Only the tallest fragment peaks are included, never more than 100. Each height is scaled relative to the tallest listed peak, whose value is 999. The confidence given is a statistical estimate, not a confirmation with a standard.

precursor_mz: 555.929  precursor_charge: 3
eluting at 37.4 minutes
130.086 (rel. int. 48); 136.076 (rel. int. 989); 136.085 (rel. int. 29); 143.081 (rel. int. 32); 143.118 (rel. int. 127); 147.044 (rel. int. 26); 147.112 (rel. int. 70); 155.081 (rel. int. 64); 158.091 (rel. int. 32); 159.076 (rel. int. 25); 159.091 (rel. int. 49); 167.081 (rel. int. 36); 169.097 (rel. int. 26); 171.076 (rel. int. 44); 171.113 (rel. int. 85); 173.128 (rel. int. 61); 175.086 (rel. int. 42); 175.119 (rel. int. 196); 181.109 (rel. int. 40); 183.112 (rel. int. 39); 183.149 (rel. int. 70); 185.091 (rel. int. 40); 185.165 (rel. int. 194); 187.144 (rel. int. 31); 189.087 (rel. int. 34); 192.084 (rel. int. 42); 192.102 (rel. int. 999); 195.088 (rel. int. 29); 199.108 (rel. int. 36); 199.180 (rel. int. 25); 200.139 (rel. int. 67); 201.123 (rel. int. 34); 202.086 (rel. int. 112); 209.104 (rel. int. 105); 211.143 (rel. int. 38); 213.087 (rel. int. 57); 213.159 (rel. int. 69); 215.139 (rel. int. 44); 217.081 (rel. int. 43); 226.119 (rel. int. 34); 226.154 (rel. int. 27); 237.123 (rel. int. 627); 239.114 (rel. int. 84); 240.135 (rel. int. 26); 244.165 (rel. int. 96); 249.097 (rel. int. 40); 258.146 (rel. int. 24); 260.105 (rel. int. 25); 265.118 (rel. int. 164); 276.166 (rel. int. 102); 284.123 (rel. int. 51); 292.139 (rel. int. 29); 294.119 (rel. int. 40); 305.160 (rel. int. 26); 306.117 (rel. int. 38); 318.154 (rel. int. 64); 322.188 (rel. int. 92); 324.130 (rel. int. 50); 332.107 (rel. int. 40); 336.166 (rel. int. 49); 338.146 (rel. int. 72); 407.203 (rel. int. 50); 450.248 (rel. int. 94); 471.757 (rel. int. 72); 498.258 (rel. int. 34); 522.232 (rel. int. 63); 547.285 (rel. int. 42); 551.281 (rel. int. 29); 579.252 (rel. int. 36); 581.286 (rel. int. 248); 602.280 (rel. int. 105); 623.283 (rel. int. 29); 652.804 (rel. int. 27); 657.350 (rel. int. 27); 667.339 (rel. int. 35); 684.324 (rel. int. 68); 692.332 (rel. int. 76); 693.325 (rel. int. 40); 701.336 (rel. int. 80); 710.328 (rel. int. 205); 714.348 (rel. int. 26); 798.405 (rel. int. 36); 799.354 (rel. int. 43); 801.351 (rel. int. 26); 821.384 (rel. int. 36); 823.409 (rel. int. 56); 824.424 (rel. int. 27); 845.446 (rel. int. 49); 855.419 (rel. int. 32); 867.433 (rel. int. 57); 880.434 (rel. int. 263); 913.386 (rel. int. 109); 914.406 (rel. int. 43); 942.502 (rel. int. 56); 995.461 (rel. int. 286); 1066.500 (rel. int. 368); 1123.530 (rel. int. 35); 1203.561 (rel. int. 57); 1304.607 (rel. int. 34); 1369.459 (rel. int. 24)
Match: YTPTHADGLEMQFR, probability 99%
Molecular formula: C73H108N20O23S
Calculated mass: 1664.7617 Da
Share of listed intensity explained: 52%
Bonds covered: 12 of 13
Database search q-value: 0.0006
Protein match: Tenascin (Tnc, Q80YX1)
Organism: Mus musculus
Measured neutral mass: 1664.765 Da
Order not fixed by the main ion series: Y1-T2
Annotation: 136.08 Imm-Y, 143.12 internal GL-CO, 158.09 y1-NH3, 171.11 internal GL, 175.12 y1, 181.11 internal HA-CO, 199.11 internal TP, 209.10 internal HA, 237.12 a2, 239.11 internal TH, 260.11 internal MQ, 265.12 b2, 305.16 y2-NH3, 322.19 y2, 324.13 internal HAD, 336.17 b6(2+), 407.20 internal PTHA, 450.25 y3, 522.23 internal PTHAD, 579.25 internal PTHADG, 581.29 y4, 602.28 y10(2+), 652.80 y11(2+), 701.34 y12(2+), 710.33 y5, 823.41 y6, 880.43 y7, 995.46 y8, 1066.50 y9, 1203.56 y10, 1304.61 y11

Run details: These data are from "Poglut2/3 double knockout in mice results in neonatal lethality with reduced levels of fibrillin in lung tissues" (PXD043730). Organism(s): Mus musculus. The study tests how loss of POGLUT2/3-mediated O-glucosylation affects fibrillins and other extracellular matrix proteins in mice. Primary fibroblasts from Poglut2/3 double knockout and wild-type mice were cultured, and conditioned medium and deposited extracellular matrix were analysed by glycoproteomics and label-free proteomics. Proteins were subjected to digestion with trypsin. Spectra were acquired by HCD fragmentation; the instrument was Q Exactive.